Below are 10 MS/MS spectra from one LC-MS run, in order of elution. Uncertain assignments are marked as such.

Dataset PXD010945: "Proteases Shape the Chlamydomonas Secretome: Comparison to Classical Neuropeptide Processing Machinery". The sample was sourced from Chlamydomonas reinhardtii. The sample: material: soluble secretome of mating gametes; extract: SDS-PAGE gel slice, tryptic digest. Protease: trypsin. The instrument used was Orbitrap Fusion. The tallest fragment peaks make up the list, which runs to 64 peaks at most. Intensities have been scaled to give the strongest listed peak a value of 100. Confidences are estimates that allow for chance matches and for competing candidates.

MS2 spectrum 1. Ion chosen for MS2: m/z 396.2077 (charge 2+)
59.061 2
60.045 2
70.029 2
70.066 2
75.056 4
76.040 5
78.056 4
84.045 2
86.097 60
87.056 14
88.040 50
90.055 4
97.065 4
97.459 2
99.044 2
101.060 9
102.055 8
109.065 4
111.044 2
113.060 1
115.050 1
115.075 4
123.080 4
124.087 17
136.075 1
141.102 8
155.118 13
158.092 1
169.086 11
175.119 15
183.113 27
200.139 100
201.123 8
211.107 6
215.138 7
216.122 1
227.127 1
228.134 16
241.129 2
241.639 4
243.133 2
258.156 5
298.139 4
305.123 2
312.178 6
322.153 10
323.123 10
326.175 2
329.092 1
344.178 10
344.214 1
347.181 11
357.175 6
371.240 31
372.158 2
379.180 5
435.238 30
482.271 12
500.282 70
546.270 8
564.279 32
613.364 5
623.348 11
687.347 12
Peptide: unknown
Neutral mass: 790.401 Da

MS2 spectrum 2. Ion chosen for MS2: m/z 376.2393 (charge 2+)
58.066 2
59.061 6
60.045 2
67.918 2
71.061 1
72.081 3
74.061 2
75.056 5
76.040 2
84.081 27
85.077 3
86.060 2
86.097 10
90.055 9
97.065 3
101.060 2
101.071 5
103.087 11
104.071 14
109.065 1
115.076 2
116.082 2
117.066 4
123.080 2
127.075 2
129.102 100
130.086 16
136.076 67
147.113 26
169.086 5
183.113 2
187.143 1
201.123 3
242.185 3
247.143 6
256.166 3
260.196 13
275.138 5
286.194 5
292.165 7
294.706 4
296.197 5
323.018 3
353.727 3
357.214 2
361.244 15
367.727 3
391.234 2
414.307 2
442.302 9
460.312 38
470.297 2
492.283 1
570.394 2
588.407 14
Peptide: no peptide assigned
Neutral mass: 750.464 Da

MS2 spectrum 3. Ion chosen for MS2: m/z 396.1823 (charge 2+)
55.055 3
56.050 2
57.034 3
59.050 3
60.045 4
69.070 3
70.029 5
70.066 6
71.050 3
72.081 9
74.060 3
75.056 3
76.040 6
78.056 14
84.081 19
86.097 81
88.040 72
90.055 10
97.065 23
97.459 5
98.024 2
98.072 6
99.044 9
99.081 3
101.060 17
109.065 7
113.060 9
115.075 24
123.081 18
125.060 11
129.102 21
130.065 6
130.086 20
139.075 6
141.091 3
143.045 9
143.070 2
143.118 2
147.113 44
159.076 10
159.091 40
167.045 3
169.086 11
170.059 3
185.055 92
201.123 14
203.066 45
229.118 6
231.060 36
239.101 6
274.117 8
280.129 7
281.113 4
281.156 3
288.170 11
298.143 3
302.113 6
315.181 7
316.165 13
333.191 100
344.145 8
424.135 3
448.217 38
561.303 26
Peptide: unidentified
Neutral mass: 790.350 Da

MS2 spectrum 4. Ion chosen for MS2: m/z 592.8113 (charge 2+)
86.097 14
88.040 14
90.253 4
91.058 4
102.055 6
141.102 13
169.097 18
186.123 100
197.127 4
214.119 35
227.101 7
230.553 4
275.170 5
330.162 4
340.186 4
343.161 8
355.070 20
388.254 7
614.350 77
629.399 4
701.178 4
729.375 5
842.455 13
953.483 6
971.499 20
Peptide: no reliable match
Neutral mass: 1183.608 Da

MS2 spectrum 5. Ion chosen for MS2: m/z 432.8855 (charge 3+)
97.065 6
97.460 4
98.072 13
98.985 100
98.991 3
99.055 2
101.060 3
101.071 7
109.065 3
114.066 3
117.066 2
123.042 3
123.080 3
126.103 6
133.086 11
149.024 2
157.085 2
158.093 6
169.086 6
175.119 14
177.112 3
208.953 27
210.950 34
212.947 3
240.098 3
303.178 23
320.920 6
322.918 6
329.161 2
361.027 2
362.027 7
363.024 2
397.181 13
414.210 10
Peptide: unassigned
Neutral mass: 1295.635 Da

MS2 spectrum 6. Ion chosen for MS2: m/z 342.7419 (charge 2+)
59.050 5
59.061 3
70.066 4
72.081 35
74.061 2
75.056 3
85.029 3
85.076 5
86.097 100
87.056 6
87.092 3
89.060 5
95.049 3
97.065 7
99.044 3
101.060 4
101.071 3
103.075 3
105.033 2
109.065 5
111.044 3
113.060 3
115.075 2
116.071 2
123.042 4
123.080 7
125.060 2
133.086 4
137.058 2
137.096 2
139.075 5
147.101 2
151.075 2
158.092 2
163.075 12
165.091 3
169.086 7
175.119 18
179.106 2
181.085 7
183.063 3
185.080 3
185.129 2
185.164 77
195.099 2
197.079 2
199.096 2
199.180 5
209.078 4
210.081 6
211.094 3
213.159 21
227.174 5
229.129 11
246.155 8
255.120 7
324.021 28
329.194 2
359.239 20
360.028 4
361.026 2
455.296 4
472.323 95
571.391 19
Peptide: unassigned
Neutral mass: 683.469 Da

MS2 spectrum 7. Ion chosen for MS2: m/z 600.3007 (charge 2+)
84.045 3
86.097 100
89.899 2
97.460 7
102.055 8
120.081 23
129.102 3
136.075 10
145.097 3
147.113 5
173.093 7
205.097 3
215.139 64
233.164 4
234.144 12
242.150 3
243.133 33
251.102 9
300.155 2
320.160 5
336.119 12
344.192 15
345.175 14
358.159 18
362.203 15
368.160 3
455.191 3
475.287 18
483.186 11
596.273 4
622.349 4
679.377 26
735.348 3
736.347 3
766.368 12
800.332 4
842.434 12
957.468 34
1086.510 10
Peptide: none found
Neutral mass: 1198.587 Da

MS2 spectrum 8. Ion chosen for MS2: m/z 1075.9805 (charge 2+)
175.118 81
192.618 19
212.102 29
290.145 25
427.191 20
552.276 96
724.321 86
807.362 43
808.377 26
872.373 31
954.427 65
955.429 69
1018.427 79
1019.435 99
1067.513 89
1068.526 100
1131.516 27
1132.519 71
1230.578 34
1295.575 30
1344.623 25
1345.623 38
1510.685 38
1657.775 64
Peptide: no confident match
Neutral mass: 2149.946 Da

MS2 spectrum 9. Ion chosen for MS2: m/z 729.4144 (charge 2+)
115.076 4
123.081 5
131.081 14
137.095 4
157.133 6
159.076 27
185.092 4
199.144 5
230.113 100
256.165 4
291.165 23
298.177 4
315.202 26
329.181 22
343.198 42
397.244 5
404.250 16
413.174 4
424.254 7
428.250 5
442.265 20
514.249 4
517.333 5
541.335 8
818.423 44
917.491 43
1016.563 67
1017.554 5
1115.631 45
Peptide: ASALNASASLRALGR
Certainty: 35%
Also possible: other (confidence 65%)
Neutral mass: 1456.814 Da
Labelled peaks: y11 at 1115.631; b2 at 159.076; b3 at 230.113; b4 at 343.198; a2 at 131.081; a4 at 315.202

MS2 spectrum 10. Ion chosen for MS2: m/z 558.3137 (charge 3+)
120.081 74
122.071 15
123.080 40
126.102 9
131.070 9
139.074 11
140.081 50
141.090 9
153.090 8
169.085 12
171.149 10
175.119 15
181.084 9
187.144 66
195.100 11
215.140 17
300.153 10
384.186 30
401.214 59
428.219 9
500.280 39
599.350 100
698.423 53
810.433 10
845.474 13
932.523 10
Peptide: no reliable match
Neutral mass: 1671.919 Da